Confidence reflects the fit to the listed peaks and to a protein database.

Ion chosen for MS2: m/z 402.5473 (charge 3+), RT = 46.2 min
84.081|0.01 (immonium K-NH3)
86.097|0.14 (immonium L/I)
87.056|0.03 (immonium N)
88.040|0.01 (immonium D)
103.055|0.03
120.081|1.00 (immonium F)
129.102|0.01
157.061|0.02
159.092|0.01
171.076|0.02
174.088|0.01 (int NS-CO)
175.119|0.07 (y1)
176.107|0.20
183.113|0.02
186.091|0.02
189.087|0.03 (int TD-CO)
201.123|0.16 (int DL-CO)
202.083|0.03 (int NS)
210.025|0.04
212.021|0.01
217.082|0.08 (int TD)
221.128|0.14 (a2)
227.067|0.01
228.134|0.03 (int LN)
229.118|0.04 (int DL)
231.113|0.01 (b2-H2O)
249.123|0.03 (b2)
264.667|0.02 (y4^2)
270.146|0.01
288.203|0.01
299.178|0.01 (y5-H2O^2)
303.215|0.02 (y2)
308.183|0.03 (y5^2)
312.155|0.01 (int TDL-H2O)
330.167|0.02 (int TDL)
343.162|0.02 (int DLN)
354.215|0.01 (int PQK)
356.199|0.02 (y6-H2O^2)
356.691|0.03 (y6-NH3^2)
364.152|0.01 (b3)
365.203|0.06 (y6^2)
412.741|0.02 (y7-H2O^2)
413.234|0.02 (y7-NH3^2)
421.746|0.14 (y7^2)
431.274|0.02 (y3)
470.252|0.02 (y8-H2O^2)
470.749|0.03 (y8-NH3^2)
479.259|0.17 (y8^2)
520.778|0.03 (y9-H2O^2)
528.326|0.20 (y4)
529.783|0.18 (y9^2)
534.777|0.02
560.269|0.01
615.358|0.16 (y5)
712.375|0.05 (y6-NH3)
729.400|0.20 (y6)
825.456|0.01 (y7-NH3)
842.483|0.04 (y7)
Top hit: FTDLNSPQKR - 0.99
Modifications: none | Monoisotopic mass: 1204.6200 Da | From protein: Small ribosomal subunit protein uS12 (rpsL, P0A0G7) | Organism: Staphylococcus aureus

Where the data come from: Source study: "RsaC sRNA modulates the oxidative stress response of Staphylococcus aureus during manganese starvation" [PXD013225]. In terms of species, the sample is from Staphylococcus aureus. Conditions of this sample: material: cytoplasmic proteins; method: label-free nanoLC-MS/MS. Protease: trypsin.